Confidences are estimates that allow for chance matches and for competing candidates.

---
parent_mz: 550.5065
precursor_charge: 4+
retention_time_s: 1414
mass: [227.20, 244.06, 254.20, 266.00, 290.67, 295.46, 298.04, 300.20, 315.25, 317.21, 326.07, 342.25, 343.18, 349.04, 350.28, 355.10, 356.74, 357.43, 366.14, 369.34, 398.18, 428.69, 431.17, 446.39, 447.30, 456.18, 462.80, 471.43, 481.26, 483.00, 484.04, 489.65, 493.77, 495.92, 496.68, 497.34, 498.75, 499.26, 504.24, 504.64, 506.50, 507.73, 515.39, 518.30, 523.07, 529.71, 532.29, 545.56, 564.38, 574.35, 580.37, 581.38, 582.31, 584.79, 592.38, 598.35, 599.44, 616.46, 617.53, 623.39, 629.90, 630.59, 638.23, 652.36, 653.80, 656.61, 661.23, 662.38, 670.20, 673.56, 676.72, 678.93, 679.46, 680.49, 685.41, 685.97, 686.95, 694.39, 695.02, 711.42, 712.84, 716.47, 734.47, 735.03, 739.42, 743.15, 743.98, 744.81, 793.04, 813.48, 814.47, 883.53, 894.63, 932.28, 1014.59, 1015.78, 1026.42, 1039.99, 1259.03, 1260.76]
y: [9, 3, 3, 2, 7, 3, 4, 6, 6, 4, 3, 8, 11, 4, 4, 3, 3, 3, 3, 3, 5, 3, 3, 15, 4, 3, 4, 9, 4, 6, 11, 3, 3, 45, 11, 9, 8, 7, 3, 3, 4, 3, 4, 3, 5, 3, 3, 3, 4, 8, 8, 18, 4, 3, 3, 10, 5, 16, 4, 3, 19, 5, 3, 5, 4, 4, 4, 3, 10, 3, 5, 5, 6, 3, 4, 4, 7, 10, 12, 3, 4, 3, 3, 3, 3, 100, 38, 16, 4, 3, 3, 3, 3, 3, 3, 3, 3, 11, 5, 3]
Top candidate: VDQATTVPEDESSEHKPSDK 0.99
PTMs: none
Chemical formula: C90H143N25O39
Monoisotopic mass: 2197.9975 Da
Mass error: -0.3 ppm
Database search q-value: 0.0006
Residues whose order the peaks leave open: V1-Q3, A4-T5, P8-E9, D10-E11, S12-E14, P17-K20
Explained peaks: 315.25 (a3), 343.18 (b3), 446.39 (y4), 447.30 (y4 isotope), 471.43 (b9²⁺), 495.92 (y13³⁺), 497.34 (b5-H2O), 515.39 (b5), 574.35 (y5), 598.35 (b6-H2O), 616.46 (b6), 617.53 (b6 isotope), 629.90 (y11²⁺), 694.39 (y12²⁺ or y6-NH3), 711.42 (y6), 743.15 (y13²⁺), 1014.59 (y9)

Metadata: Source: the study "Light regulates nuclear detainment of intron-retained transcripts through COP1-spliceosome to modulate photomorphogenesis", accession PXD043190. The sample was obtained from Arabidopsis thaliana. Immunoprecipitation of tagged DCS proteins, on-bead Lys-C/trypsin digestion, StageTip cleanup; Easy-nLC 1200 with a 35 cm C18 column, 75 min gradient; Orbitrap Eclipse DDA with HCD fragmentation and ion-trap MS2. Recorded for this sample: genotype: DCS4 overexpression (Flag tag); treatment: immunoprecipitation bait DCS4 (Flag tag). Protein cleavage by trypsin. Fragmentation method: HCD. Fragment tolerance: 0.5 m/z.